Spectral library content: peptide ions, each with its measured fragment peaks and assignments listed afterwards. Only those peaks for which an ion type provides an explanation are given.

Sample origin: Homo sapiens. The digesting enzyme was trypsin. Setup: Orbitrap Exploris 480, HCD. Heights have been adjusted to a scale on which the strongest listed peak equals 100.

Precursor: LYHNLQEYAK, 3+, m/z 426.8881
129.102	68	y1-18
130.086	33	y1-17
136.076	100	imm. Y
147.113	54	y1
200.139	10	y2-18
218.150	36	y2
249.159	10	a2
252.109	19	internal-HN
273.134	13	internal-YH-28
301.129	47	internal-YH
381.213	23	y3
414.214	21	b3
492.247	11	y4-18
493.243	18	y8-17^2
501.753	19	y8^2
510.254	25	y4
528.255	27	b4
574.770	8	y9-17^2
583.286	8	y9^2
621.289	25	y5-17
638.316	11	y5
641.342	10	b5
848.416	14	y7-17
865.441	22	y7
Probability correct: 0.99

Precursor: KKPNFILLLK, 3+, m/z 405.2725
120.081	86	imm. F
129.102	100	b2^2
130.086	58	y1-17
147.113	98	y1
187.144	90	y3^2
260.197	92	y2
373.280	34	y3
486.365	57	y4
598.335	18	b5-17
Probability correct: 0.99

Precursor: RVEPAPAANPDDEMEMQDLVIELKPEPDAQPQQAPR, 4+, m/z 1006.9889
242.187	8	internal-LK
243.134	7	internal-IE
325.685	7	b6^2
328.113	14	internal-PDD
354.176	9	internal-QPQ
385.220	12	b3
457.156	14	internal-PDDE
553.308	42	b5
667.329	8	y12^2
681.816	8	b13^2
696.377	31	y6
721.399	20	b7
731.374	11	y13^2
764.442	8	a8
792.437	34	b8
811.853	8	b15^2
878.487	9	a9
895.472	16	y8
906.479	77	b9
908.982	20	y16^2
958.510	12	y17^2
1015.062	8	y18^2
1072.576	16	y19^2
1107.556	21	y10
1136.602	12	y20^2
1202.125	11	y21^2
1202.623	19	y21^2 isotope
1233.575	8	b12
1266.636	14	y22^2
1332.159	8	y23^2
1332.660	14	y23^2 isotope
1333.646	100	y12
1362.630	12	b13
1461.739	13	y13
1560.225	7	y27^2
1574.809	7	y14
1622.718	8	b15
Probability correct: 0.99